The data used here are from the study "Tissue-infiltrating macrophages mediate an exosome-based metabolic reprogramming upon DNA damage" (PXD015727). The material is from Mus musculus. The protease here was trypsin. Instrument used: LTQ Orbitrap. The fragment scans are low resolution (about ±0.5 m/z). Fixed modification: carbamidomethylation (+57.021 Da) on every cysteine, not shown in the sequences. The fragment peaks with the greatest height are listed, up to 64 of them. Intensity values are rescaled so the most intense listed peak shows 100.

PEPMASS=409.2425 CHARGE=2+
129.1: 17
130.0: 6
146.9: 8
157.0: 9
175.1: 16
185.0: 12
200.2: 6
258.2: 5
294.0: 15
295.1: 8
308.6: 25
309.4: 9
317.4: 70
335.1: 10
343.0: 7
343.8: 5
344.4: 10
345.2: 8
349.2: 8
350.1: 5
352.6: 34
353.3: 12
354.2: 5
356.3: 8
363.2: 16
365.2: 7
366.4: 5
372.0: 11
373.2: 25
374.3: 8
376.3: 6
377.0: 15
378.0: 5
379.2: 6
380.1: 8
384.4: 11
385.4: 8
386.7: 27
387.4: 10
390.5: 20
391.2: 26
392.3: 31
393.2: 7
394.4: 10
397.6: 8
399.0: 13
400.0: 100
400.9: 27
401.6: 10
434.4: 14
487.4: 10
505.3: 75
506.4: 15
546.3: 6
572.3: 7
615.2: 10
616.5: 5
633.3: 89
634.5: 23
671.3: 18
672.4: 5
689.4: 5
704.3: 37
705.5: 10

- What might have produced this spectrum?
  {"IAKAASEK": "almost certain"}

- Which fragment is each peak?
  129.1 → y1-18
146.9 → y1
157.0 → a2
185.0 → b2
258.2 → y2-18
317.4 → y6^2+
352.6 → y7^2+
363.2 → y3
400.0 → precursor-18^2+
505.3 → y5
506.4 → y5 isotope
633.3 → y6
671.3 → b7
672.4 → b7 isotope
704.3 → y7

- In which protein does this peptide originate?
  Alpha-enolase (Eno1, P17182), residues 328 to 335.

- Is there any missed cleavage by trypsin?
  Uncut after K3; total 1.